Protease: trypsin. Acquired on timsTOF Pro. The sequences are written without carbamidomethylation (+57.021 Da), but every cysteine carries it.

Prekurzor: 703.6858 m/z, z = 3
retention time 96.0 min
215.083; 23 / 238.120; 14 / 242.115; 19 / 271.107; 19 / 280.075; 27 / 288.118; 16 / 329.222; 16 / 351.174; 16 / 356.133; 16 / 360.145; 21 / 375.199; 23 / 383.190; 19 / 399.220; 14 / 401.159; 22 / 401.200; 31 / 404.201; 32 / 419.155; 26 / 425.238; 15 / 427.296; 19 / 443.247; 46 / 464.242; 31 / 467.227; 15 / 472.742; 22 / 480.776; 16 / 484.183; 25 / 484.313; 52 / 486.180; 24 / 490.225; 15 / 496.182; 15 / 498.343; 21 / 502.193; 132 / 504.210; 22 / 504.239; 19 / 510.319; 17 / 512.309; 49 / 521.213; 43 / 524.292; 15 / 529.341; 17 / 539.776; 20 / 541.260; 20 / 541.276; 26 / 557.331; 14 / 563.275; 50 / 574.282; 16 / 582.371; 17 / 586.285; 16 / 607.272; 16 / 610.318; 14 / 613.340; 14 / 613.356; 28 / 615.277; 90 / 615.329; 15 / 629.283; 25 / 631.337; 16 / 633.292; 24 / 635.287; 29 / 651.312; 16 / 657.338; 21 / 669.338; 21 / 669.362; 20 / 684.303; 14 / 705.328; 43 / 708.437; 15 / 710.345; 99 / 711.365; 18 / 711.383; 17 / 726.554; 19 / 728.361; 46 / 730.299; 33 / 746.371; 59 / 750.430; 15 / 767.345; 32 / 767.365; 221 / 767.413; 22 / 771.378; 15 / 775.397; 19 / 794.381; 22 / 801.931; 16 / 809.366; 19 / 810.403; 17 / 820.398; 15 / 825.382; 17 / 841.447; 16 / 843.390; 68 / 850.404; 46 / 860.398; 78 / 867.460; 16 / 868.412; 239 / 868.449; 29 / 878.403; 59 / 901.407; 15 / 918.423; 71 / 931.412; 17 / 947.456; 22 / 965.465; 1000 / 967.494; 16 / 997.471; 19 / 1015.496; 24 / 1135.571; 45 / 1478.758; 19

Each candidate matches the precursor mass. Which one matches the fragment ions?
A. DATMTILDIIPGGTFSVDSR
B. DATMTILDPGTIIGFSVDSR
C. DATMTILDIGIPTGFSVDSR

C, sequence DATMTILDIGIPTGFSVDSR. The b and y ions that match come to 8 for A, 8 for B and 11 for C.

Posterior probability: 99%
Peak annotations: y5 at 563.275 | y6 at 710.345 | y7 at 767.365 | y8 at 868.412 | y9 at 965.465 | y10++ at 539.776 | y11 at 1135.571 | b3 at 288.118 | b4 at 419.155 | b6 at 633.292 | b7 at 746.371 | y3-NH3 at 360.145 | y8-H2O at 850.404 | y9-H2O at 947.456 | b5-H2O at 502.193 | b6-H2O at 615.277 | b7-H2O at 728.361 | b8-H2O at 843.390 | int LDIG at 399.220 | int TILD at 443.247 | int PTGFS at 490.225